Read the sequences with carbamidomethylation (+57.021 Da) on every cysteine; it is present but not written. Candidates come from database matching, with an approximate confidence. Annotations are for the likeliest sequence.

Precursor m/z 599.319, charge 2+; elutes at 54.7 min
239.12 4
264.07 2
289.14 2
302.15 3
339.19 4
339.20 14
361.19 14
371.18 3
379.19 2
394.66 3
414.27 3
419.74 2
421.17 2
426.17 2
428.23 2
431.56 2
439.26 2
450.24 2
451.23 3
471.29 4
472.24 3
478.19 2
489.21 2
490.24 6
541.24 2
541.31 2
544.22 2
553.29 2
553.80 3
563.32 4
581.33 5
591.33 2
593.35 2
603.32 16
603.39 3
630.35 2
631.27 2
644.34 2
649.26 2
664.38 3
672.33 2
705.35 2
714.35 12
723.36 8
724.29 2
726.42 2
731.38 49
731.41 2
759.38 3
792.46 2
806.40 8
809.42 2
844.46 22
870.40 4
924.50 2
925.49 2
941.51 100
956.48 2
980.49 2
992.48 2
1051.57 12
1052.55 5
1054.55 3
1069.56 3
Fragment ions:
361.19 y2
490.24 y3
603.32 y4
731.38 y5
844.46 y6
941.51 y7
714.35 y5-NH3
1051.57 y8-H2O
1052.55 y8-NH3
239.12 b3-H2O
581.33 int PIQLE
Leading candidate: GAQPIQLEWR [near certain]
Modified residues: none; Formula: C54H84N16O15; Calculated monoisotopic mass: 1196.6302 Da; Explained intensity: 62%; Cleavages seen: 6 of 9; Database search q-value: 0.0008; Protein: Basement membrane-specific heparan sulfate proteoglycan core protein-like (LOC116042808, A0A8C9YEX3); Neutral mass: 1196.623 Da; Residues whose order the peaks leave open: G1-Q3, W9-R10

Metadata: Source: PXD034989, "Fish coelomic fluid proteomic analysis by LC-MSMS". The protease here was trypsin. MS/MS acquired on timsTOF Pro.